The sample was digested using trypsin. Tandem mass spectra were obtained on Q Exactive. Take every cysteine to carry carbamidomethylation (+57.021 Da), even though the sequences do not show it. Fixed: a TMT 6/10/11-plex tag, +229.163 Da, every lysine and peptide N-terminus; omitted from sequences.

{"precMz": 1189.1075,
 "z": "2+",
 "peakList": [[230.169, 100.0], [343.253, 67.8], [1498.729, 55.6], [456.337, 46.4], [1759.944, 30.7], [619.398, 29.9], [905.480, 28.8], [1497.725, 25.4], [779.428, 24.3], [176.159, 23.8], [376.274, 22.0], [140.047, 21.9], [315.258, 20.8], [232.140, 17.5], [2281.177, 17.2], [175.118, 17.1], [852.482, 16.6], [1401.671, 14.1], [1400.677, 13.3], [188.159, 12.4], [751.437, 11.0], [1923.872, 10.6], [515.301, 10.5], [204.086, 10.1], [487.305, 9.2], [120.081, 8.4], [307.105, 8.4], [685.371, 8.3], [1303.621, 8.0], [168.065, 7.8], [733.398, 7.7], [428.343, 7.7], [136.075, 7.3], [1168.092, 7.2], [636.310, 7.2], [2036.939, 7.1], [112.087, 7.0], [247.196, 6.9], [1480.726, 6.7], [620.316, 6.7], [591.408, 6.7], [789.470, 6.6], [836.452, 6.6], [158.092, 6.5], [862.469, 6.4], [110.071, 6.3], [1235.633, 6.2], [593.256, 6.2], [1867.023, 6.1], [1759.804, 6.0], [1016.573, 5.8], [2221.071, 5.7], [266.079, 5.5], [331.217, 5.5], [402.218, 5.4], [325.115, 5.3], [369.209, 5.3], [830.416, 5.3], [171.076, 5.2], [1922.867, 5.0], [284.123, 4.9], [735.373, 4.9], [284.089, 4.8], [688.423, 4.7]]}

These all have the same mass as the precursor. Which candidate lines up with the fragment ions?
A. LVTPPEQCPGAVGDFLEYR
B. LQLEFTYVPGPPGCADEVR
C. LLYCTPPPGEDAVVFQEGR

Option: C; peptide: LLYCTPPPGEDAVVFQEGR.

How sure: 99%
Marked peaks:
mz,ion
175.118,y1
232.140,y2
636.310,y5
735.373,y6
905.480,y8
1303.621,y12
1400.677,y13
1497.725,y14
343.253,b1
456.337,b2
619.398,b3
779.428,b4
158.092,y1-NH3
862.469,b5-H2O
315.258,a1
428.343,a2
591.408,a3
751.437,a4
284.123,int(PGE)
593.256,int(PPPGED)
112.087,imm R-NH3
120.081,imm F
136.075,imm Y
230.169,intact tag
1401.671,y13 M+1